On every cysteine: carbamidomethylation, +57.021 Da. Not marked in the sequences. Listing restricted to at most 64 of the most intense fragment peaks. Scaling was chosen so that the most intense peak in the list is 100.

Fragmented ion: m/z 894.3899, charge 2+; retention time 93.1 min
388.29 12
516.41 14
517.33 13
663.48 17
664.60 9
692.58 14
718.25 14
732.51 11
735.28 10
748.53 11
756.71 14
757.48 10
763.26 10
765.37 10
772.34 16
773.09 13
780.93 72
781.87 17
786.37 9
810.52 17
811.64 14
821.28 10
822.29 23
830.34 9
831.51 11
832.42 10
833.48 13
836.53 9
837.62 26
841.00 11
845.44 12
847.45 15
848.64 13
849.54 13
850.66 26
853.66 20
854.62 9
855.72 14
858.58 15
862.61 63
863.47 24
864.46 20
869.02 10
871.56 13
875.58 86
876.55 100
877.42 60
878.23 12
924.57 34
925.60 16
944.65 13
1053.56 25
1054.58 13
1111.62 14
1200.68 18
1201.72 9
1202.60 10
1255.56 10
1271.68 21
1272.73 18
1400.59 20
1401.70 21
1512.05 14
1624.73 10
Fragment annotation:
b3 or y3 388.29
y4 516.41
b4 517.33
y5 663.48
y5+i 664.60
b6-NH3 718.25
b6 735.28
y12²⁺ 780.93
y6 810.52
y13²⁺ 837.62
b7-NH3 847.45
y7 924.57
y7+i 925.60
y8 1053.56
y8+i 1054.58
y9 1200.68
y9+i 1201.72
b10-NH3 1255.56
y10 1271.68
y10+i 1272.73
b11 1400.59
b11+i 1401.70
b13-NH3 1624.73
Candidates:
#1 NLCEAM[Oxidation]ENFM[Oxidation]QQLK [99%]
PTMs: oxidation on M6 and oxidation on M10; Chemical formula: C73H118N20O26S3; Theoretical neutral mass: 1786.7688 Da; Bond coverage: 10 of 13; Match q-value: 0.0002; From protein: C4b-binding protein beta chain (C4BPB, P20851); Location: 214-227; Taxon: Homo sapiens; Measured neutral mass: 1786.765 Da; Order taken from the database: C3-E4, Q12-K14

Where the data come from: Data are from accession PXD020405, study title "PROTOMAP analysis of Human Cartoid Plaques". The sample was obtained from Homo sapiens. Experimental condition: material: carotid atherosclerotic plaque tissue; clinical group: carotid atherosclerosis; method: SDS-PAGE in-gel tryptic digest, label-free LC-MS/MS; fraction: gel band 12. Digestion protease: trypsin. For these spectra the fragmentation method was CID. MS2 resolution: low (0.5 m/z tolerance).